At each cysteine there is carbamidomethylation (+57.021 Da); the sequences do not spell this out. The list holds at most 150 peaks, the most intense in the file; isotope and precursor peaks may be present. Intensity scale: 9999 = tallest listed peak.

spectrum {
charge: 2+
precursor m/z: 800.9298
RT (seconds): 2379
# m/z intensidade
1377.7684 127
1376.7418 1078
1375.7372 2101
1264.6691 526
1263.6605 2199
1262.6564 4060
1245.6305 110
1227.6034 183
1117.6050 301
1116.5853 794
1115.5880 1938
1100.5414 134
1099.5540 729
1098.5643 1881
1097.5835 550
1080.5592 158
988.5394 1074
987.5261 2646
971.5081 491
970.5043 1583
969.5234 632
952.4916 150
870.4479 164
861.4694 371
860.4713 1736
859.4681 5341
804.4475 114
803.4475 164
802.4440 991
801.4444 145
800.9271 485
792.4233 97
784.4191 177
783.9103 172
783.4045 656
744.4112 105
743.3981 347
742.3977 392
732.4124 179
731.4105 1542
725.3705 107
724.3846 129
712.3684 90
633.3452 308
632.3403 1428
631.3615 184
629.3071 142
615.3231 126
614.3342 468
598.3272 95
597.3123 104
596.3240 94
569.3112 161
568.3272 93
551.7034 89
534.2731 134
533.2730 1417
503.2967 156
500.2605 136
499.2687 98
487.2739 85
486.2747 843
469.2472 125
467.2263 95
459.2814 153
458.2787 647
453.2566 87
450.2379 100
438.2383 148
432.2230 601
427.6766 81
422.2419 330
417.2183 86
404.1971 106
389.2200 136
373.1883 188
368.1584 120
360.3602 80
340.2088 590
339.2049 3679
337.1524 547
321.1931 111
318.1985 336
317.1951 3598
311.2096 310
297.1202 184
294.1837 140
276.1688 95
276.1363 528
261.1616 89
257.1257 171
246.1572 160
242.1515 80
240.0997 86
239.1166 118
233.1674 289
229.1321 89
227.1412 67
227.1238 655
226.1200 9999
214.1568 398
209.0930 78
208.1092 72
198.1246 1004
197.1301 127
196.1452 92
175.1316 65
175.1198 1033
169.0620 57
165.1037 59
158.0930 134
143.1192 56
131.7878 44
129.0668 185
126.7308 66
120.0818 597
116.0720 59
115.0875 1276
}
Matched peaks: 175.1198 [y1] | 246.1572 [y2] | 317.1951 [y3] | 432.2230 [y4] | 533.2730 [y5] | 632.3403 [y6] | 731.4105 [y7] | 859.4681 [y9] | 987.5261 [y10] | 1115.5880 [y11] | 1262.6564 [y12] | 1375.7372 [y13] | 226.1200 [b2] | 339.2049 [b3] | 486.2747 [b4] | 614.3342 [b5] | 742.3977 [b6] | 870.4479 [b8] | 969.5234 [b9] | 158.0930 [y1-NH3] | 229.1321 [y2-NH3] | 970.5043 [y10-NH3] | 1097.5835 [y11-H2O] | 1098.5643 [y11-NH3] | 1245.6305 [y12-NH3] | 208.1092 [b2-H2O] | 209.0930 [b2-NH3] | 321.1931 [b3-H2O] | 469.2472 [b4-NH3] | 596.3240 [b5-H2O] | 597.3123 [b5-NH3] | 724.3846 [b6-H2O] | 725.3705 [b6-NH3] | 952.4916 [b9-NH3] | 198.1246 [a2] | 311.2096 [a3] | 458.2787 [a4] | 792.4233 [precursor-NH3²⁺] | 800.9271 [precursor²⁺] | 129.0668 [int(GA)] | 214.1568 [int(QI-CO)] | 233.1674 [int(IF-CO)] | 242.1515 [int(QI)] | 257.1257 [int(QQ)] | 261.1616 [int(IF)] | 276.1363 [int(FQ)] | 389.2200 [int(QIF)] | 404.1971 [int(FQQ)] | 120.0818 [immonium F] | 227.1238 [b2+i] | 318.1985 [y3+i] | 340.2088 [b3+i] | 459.2814 [a4+i] | 487.2739 [b4+i] | 534.2731 [y5+i] | 633.3452 [y6+i] | 732.4124 [y7+i] | 743.3981 [b6+i] | 860.4713 [y9+i] | 861.4694 [y9+2i] | 971.5081 [y10-NH3+i] | 1116.5853 [y11+i] | 1263.6605 [y12+i] | 1264.6691 [y12+2i] | 1376.7418 [y13+i]
Ranked matches:
#1 PQIFQQGAVVTDAAR (very high, 99%)
Modified residues: none
Chemical formula: C70H113N21O22
Cleavages seen: 12 of 14
Protein match: Glutathione hydrolase 7 (GGT7, Q9UJ14)
Protein positions: 134-148
Protein's organism: Homo sapiens

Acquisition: Taxon: Homo sapiens. The data were collected using HCD fragmentation.